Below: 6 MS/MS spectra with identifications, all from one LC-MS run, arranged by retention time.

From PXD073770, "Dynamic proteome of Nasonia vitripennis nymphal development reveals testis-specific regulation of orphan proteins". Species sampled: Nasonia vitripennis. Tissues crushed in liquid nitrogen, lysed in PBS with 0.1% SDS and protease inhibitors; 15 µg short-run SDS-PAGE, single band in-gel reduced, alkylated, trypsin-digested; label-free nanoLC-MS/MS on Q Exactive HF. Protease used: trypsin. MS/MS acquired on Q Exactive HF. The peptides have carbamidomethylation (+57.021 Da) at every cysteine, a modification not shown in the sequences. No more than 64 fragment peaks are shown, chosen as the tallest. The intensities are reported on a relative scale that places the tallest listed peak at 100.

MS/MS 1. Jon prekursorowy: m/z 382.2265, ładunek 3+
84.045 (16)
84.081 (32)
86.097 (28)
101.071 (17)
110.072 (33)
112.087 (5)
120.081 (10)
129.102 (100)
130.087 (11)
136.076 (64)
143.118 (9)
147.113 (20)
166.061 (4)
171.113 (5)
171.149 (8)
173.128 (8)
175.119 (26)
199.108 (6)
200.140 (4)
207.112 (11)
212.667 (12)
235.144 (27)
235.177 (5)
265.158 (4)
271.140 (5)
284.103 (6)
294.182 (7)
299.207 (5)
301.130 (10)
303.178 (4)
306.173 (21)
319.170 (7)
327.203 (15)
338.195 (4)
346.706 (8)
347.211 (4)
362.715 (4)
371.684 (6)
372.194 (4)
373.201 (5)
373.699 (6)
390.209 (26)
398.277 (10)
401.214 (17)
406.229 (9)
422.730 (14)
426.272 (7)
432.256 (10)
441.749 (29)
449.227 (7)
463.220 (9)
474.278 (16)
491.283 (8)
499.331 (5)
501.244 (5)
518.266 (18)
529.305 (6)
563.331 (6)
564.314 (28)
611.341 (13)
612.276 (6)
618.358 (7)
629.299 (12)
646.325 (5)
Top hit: VKAVVQQSQR picked at isotope +2
Est. probability: 0.99
Modifications: none; Measured neutral mass: 1143.658 Da (M+2 peak); Order taken from the database: V1-A3
Explained peaks:
84.045 (16) (immonium Q-NH3)
84.081 (32) (immonium K-NH3)
86.097 (28) (n/a)
101.071 (17) (immonium Q)
110.072 (33) (n/a)
112.087 (5) (immonium R-NH3)
120.081 (10) (n/a)
129.102 (100) (n/a)
130.087 (11) (n/a)
136.076 (64) (n/a)
143.118 (9) (n/a)
147.113 (20) (n/a)
166.061 (4) (n/a)
171.113 (5) (n/a)
171.149 (8) (n/a)
173.128 (8) (n/a)
175.119 (26) (y(1)+)
199.108 (6) (n/a)
200.140 (4) (n/a)
207.112 (11) (n/a)
212.667 (12) (n/a)
235.144 (27) (n/a)
235.177 (5) (n/a)
265.158 (4) (n/a)
271.140 (5) (n/a)
284.103 (6) (n/a)
294.182 (7) (n/a)
299.207 (5) (b(3)+)
301.130 (10) (n/a)
303.178 (4) (y(2)+)
306.173 (21) (n/a)
319.170 (7) (n/a)
327.203 (15) (n/a)
338.195 (4) (n/a)
346.706 (8) (n/a)
347.211 (4) (n/a)
362.715 (4) (n/a)
371.684 (6) (n/a)
372.194 (4) (y(3)-H2O+)
373.201 (5) (y(6)++)
373.699 (6) (y(6)++ isotope)
390.209 (26) (y(3)+)
398.277 (10) (b(4)+)
401.214 (17) (n/a)
406.229 (9) (n/a)
422.730 (14) (y(7)++)
426.272 (7) (n/a)
432.256 (10) (n/a)
441.749 (29) (n/a)
449.227 (7) (n/a)
463.220 (9) (n/a)
474.278 (16) (n/a)
491.283 (8) (n/a)
499.331 (5) (n/a)
501.244 (5) (y(4)-NH3+)
518.266 (18) (y(4)+)
529.305 (6) (n/a)
563.331 (6) (n/a)
564.314 (28) (n/a)
611.341 (13) (n/a)
612.276 (6) (n/a)
618.358 (7) (n/a)
629.299 (12) (y(5)-NH3+)
646.325 (5) (y(5)+)

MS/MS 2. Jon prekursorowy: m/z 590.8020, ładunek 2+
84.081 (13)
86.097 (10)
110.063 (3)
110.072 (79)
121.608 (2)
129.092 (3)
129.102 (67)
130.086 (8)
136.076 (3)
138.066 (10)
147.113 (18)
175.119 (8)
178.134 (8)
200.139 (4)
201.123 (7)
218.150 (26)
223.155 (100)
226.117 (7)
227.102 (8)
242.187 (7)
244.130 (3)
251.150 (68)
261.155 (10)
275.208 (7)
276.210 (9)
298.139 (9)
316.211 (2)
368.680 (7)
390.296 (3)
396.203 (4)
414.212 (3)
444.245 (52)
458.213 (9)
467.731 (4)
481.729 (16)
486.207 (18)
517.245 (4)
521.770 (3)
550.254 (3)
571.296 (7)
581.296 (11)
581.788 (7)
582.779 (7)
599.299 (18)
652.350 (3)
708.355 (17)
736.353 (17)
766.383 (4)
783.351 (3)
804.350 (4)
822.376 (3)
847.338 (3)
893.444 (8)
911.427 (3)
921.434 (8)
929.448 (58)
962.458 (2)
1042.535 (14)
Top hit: HIYNAHPEAK picked at isotope +1
Est. probability: 0.99
Modifications: none; Taxon: Nasonia vitripennis; Measured neutral mass: 1179.589 Da (M+1 peak); Order taken from the database: P7-E8
Explained peaks:
84.081 (13) (immonium K-NH3)
86.097 (10) (immonium L/I)
110.063 (3) (n/a)
110.072 (79) (immonium H)
121.608 (2) (n/a)
129.092 (3) (n/a)
129.102 (67) (y(1)-H2O+)
130.086 (8) (y(1)-NH3+)
136.076 (3) (immonium Y)
138.066 (10) (n/a)
147.113 (18) (y(1)+)
175.119 (8) (n/a)
178.134 (8) (n/a)
200.139 (4) (y(2)-H2O+)
201.123 (7) (y(2)-NH3+)
218.150 (26) (y(2)+)
223.155 (100) (a(2)+)
226.117 (7) (n/a)
227.102 (8) (int(PE))
242.187 (7) (n/a)
244.130 (3) (n/a)
251.150 (68) (b(2)+)
261.155 (10) (n/a)
275.208 (7) (n/a)
276.210 (9) (n/a)
298.139 (9) (int(PEA))
316.211 (2) (n/a)
368.680 (7) (b(6)++)
390.296 (3) (n/a)
396.203 (4) (b(3)-H2O+)
414.212 (3) (b(3)+)
444.245 (52) (y(4)+)
458.213 (9) (n/a)
467.731 (4) (n/a)
481.729 (16) (b(8)++)
486.207 (18) (int(YNAH))
517.245 (4) (b(9)++)
521.770 (3) (y(9)++)
550.254 (3) (n/a)
571.296 (7) (a(5)+)
581.296 (11) (n/a)
581.788 (7) (precursor-NH3++)
582.779 (7) (n/a)
599.299 (18) (b(5)+)
652.350 (3) (y(6)+)
708.355 (17) (a(6)+)
736.353 (17) (b(6)+)
766.383 (4) (y(7)+)
783.351 (3) (n/a)
804.350 (4) (n/a)
822.376 (3) (n/a)
847.338 (3) (n/a)
893.444 (8) (n/a)
911.427 (3) (y(8)-H2O+)
921.434 (8) (n/a)
929.448 (58) (y(8)+)
962.458 (2) (b(8)+)
1042.535 (14) (y(9)+)

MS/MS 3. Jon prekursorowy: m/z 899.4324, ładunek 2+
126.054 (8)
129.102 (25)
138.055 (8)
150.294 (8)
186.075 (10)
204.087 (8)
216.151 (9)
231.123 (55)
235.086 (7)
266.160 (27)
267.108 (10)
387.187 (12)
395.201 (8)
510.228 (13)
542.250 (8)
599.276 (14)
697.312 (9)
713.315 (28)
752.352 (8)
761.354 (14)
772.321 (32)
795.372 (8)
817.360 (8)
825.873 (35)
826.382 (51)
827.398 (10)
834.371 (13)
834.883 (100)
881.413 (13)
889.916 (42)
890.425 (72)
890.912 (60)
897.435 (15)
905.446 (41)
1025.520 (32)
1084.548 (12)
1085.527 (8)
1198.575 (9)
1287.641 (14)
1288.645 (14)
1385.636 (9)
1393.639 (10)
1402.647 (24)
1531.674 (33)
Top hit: KHEDFDKAINGHEEK picked at isotope +1
Est. probability: 0.99
Modifications: none; Measured neutral mass: 1796.850 Da (M+1 peak); Order taken from the database: F5-D6, A8-I9, H12-E13
Explained peaks:
126.054 (8) (n/a)
129.102 (25) (y(1)-H2O+)
138.055 (8) (n/a)
150.294 (8) (n/a)
186.075 (10) (n/a)
204.087 (8) (n/a)
216.151 (9) (n/a)
231.123 (55) (n/a)
235.086 (7) (n/a)
266.160 (27) (b(2)+)
267.108 (10) (int(HE))
387.187 (12) (y(3)-H2O+)
395.201 (8) (b(3)+)
510.228 (13) (b(4)+)
542.250 (8) (y(4)+)
599.276 (14) (y(5)+)
697.312 (9) (n/a)
713.315 (28) (y(6)+)
752.352 (8) (b(13)-H2O++)
761.354 (14) (b(13)++)
772.321 (32) (b(6)+)
795.372 (8) (n/a)
817.360 (8) (b(14)-NH3++)
825.873 (35) (b(14)++)
826.382 (51) (b(14)++ isotope)
827.398 (10) (n/a)
834.371 (13) (n/a)
834.883 (100) (y(14)++)
881.413 (13) (n/a)
889.916 (42) (precursor-H2O++)
890.425 (72) (precursor-H2O++ isotope)
890.912 (60) (n/a)
897.435 (15) (y(8)+)
905.446 (41) (n/a)
1025.520 (32) (y(9)+)
1084.548 (12) (n/a)
1085.527 (8) (n/a)
1198.575 (9) (b(10)+)
1287.641 (14) (n/a)
1288.645 (14) (n/a)
1385.636 (9) (y(12)-NH3+)
1393.639 (10) (n/a)
1402.647 (24) (y(12)+)
1531.674 (33) (n/a)

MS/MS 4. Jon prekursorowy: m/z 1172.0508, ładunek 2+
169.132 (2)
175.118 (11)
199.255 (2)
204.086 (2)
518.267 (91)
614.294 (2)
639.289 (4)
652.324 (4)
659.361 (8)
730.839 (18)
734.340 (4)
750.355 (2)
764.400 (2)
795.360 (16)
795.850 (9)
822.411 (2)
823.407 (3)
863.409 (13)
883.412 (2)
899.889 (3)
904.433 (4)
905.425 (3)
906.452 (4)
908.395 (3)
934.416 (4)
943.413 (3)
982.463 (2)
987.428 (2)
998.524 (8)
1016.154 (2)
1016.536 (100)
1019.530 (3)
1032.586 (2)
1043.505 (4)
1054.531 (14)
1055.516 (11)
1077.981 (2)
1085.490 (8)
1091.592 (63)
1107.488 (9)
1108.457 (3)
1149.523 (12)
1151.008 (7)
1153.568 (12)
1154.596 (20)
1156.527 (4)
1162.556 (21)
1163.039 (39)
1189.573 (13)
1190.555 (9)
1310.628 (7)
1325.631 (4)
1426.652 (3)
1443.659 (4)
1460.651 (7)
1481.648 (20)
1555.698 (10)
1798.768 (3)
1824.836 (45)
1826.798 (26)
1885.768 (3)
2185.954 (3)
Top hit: ATPVASPEEPSGERAETDGAQSR picked at isotope +1
Est. probability: 0.90
Modifications: none; Measured neutral mass: 2342.087 Da (M+1 peak); Order taken from the database: A1-T2, P3-V4, A5-S6, P7-E8, P10-R14, A15-E16, T17-D18, G19-S22
Explained peaks:
169.132 (2) (n/a)
175.118 (11) (y(1)+)
199.255 (2) (n/a)
204.086 (2) (n/a)
518.267 (91) (y(5)+)
614.294 (2) (n/a)
639.289 (4) (n/a)
652.324 (4) (n/a)
659.361 (8) (n/a)
730.839 (18) (y(14)++)
734.340 (4) (y(7)+)
750.355 (2) (n/a)
764.400 (2) (n/a)
795.360 (16) (y(15)++)
795.850 (9) (n/a)
822.411 (2) (n/a)
823.407 (3) (n/a)
863.409 (13) (n/a)
883.412 (2) (n/a)
899.889 (3) (y(17)-NH3++)
904.433 (4) (n/a)
905.425 (3) (n/a)
906.452 (4) (n/a)
908.395 (3) (y(17)++)
934.416 (4) (y(9)+)
943.413 (3) (y(18)-NH3++)
982.463 (2) (n/a)
987.428 (2) (y(19)++)
998.524 (8) (n/a)
1016.154 (2) (n/a)
1016.536 (100) (n/a)
1019.530 (3) (n/a)
1032.586 (2) (n/a)
1043.505 (4) (n/a)
1054.531 (14) (n/a)
1055.516 (11) (n/a)
1077.981 (2) (n/a)
1085.490 (8) (y(21)++)
1091.592 (63) (n/a)
1107.488 (9) (n/a)
1108.457 (3) (n/a)
1149.523 (12) (n/a)
1151.008 (7) (n/a)
1153.568 (12) (n/a)
1154.596 (20) (n/a)
1156.527 (4) (n/a)
1162.556 (21) (precursor-H2O++)
1163.039 (39) (precursor-NH3++)
1189.573 (13) (n/a)
1190.555 (9) (n/a)
1310.628 (7) (n/a)
1325.631 (4) (n/a)
1426.652 (3) (n/a)
1443.659 (4) (y(14)-NH3+)
1460.651 (7) (y(14)+)
1481.648 (20) (n/a)
1555.698 (10) (n/a)
1798.768 (3) (y(17)-NH3+)
1824.836 (45) (b(18)+)
1826.798 (26) (n/a)
1885.768 (3) (y(18)-NH3+)
2185.954 (3) (n/a)

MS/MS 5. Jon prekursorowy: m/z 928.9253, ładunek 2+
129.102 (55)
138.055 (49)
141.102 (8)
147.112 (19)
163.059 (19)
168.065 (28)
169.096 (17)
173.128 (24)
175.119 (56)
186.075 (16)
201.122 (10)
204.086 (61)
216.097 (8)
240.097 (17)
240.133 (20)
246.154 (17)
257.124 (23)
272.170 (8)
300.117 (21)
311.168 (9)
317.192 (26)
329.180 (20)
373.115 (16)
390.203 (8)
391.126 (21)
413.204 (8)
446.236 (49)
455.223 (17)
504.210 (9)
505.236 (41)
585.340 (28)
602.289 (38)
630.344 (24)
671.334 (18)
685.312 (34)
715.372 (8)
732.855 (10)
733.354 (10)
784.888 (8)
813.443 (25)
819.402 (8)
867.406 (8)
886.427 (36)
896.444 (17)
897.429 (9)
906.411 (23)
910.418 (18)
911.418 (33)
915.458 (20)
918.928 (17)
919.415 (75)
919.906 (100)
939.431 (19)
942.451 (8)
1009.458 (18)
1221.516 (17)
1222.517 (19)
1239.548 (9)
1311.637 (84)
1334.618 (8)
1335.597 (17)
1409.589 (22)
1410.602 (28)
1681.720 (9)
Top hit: CTEIINDYERDEAAR picked at isotope +2
Est. probability: 0.99
Modifications: only the fixed ones; Measured neutral mass: 1855.836 Da (M+2 peak); Order taken from the database: C1-E3, I5-D7, Y8-D11
Explained peaks:
129.102 (55) (n/a)
138.055 (49) (n/a)
141.102 (8) (n/a)
147.112 (19) (n/a)
163.059 (19) (n/a)
168.065 (28) (n/a)
169.096 (17) (n/a)
173.128 (24) (n/a)
175.119 (56) (y(1)+)
186.075 (16) (n/a)
201.122 (10) (n/a)
204.086 (61) (n/a)
216.097 (8) (n/a)
240.097 (17) (n/a)
240.133 (20) (n/a)
246.154 (17) (y(2)+)
257.124 (23) (n/a)
272.170 (8) (n/a)
300.117 (21) (n/a)
311.168 (9) (n/a)
317.192 (26) (y(3)+)
329.180 (20) (n/a)
373.115 (16) (b(3)-H2O+)
390.203 (8) (n/a)
391.126 (21) (b(3)+)
413.204 (8) (n/a)
446.236 (49) (y(4)+)
455.223 (17) (n/a)
504.210 (9) (b(4)+)
505.236 (41) (y(8)++)
585.340 (28) (n/a)
602.289 (38) (n/a)
630.344 (24) (n/a)
671.334 (18) (n/a)
685.312 (34) (n/a)
715.372 (8) (n/a)
732.855 (10) (y(12)++)
733.354 (10) (y(12)++ isotope)
784.888 (8) (n/a)
813.443 (25) (n/a)
819.402 (8) (n/a)
867.406 (8) (n/a)
886.427 (36) (n/a)
896.444 (17) (n/a)
897.429 (9) (n/a)
906.411 (23) (n/a)
910.418 (18) (n/a)
911.418 (33) (n/a)
915.458 (20) (n/a)
918.928 (17) (n/a)
919.415 (75) (n/a)
919.906 (100) (n/a)
939.431 (19) (n/a)
942.451 (8) (n/a)
1009.458 (18) (y(8)+)
1221.516 (17) (y(10)-NH3+)
1222.517 (19) (y(10)-NH3+ isotope)
1239.548 (9) (n/a)
1311.637 (84) (n/a)
1334.618 (8) (n/a)
1335.597 (17) (n/a)
1409.589 (22) (b(11)+)
1410.602 (28) (b(11)+ isotope)
1681.720 (9) (n/a)

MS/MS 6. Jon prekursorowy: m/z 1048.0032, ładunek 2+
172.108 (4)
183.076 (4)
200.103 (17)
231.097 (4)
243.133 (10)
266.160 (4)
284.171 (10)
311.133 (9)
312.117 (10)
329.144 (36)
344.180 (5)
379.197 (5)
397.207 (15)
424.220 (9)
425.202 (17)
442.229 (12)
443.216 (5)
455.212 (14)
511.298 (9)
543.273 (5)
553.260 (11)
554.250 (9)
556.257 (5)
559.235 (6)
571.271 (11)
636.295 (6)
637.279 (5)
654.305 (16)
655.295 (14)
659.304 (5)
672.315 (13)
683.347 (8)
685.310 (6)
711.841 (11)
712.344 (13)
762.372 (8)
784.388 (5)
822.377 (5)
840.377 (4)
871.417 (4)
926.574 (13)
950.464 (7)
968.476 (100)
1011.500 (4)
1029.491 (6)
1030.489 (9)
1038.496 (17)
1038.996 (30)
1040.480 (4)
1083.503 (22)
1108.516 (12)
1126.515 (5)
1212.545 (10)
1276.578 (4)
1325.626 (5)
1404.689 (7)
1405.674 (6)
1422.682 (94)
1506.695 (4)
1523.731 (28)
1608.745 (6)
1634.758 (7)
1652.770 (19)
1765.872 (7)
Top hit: QAEIETPLEDPSTGDQVHK picked at isotope +1
Est. probability: 0.99
Modifications: none; Taxon: Nasonia vitripennis; Measured neutral mass: 2093.992 Da (M+1 peak); Order taken from the database: Q1-A2, G14-D15, Q16-V17, H18-K19
Explained peaks:
172.108 (4) (a(2)+)
183.076 (4) (b(2)-NH3+)
200.103 (17) (b(2)+)
231.097 (4) (int(ET))
243.133 (10) (int(EI))
266.160 (4) (y(2)-H2O+)
284.171 (10) (y(2)+)
311.133 (9) (b(3)-H2O+)
312.117 (10) (b(3)-NH3+)
329.144 (36) (b(3)+)
344.180 (5) (int(IET))
379.197 (5) (n/a)
397.207 (15) (n/a)
424.220 (9) (b(4)-H2O+)
425.202 (17) (b(4)-NH3+)
442.229 (12) (b(4)+)
443.216 (5) (int(AEIE))
455.212 (14) (int(PLED))
511.298 (9) (y(4)+)
543.273 (5) (a(5)+)
553.260 (11) (b(5)-H2O+)
554.250 (9) (b(5)-NH3+)
556.257 (5) (n/a)
559.235 (6) (n/a)
571.271 (11) (b(5)+)
636.295 (6) (n/a)
637.279 (5) (n/a)
654.305 (16) (b(6)-H2O+)
655.295 (14) (b(6)-NH3+)
659.304 (5) (n/a)
672.315 (13) (b(6)+)
683.347 (8) (y(6)+)
685.310 (6) (n/a)
711.841 (11) (y(13)++)
712.344 (13) (y(13)++ isotope)
762.372 (8) (y(14)++)
784.388 (5) (y(7)+)
822.377 (5) (n/a)
840.377 (4) (n/a)
871.417 (4) (y(8)+)
926.574 (13) (n/a)
950.464 (7) (y(9)-H2O+)
968.476 (100) (y(9)+)
1011.500 (4) (b(9)+)
1029.491 (6) (n/a)
1030.489 (9) (n/a)
1038.496 (17) (precursor-H2O++)
1038.996 (30) (precursor-NH3++)
1040.480 (4) (n/a)
1083.503 (22) (y(10)+)
1108.516 (12) (b(10)-H2O+)
1126.515 (5) (b(10)+)
1212.545 (10) (y(11)+)
1276.578 (4) (n/a)
1325.626 (5) (y(12)+)
1404.689 (7) (n/a)
1405.674 (6) (n/a)
1422.682 (94) (y(13)+)
1506.695 (4) (y(14)-NH3+)
1523.731 (28) (y(14)+)
1608.745 (6) (n/a)
1634.758 (7) (y(15)-H2O+)
1652.770 (19) (y(15)+)
1765.872 (7) (y(16)+)